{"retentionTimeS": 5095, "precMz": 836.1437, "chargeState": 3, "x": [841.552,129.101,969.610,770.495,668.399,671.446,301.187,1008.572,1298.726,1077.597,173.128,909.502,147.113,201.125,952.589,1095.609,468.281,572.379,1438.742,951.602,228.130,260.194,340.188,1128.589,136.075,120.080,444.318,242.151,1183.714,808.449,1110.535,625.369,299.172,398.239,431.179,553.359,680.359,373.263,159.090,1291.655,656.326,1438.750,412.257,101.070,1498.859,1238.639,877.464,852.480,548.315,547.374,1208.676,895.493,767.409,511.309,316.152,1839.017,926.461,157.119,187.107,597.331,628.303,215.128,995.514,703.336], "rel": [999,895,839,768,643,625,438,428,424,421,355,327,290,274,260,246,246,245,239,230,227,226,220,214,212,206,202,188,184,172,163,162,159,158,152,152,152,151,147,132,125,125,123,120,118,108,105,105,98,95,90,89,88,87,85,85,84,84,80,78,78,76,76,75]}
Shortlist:
- SLKPELPSGVSIDDVQAVVQAIIK | 0.99
PTMs: none
Formula: C112H192N28O36
Monoisotopic mass: 2505.4054 Da
Intensity explained: 66%
Cleavages seen: 16 of 23
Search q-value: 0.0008
Neutral mass: 2505.409 Da
Peptide ends: one end was not made by the enzyme
Order not shown by the fragments: S1-L2, K3-L6, P7-S8, A17-V18, A21-I22
Annotated peaks:
imm(Q)	101.070
y1-H2O	129.101
y1	147.113
a2	173.128
internal VS	187.107
b2	201.125
y2	260.194
internal VQA	299.172
internal SID	316.152
internal PEL	340.188
internal VQAV	398.239
internal VQAI	412.257
internal SIDD	431.179
y4	444.318
internal LKPE	468.281
b11(2+)	548.315
y5	572.379
b6	668.399
y6	671.446
y8	841.552
b8	852.480
b9	909.502
y9-NH3	952.589
y9	969.610
b10	1008.572
b11-H2O	1077.597
b11	1095.609
y11	1183.714
b12	1208.676
y12	1298.726
b14	1438.742
y14	1498.859
y18	1839.017

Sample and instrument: enzyme=trypsin.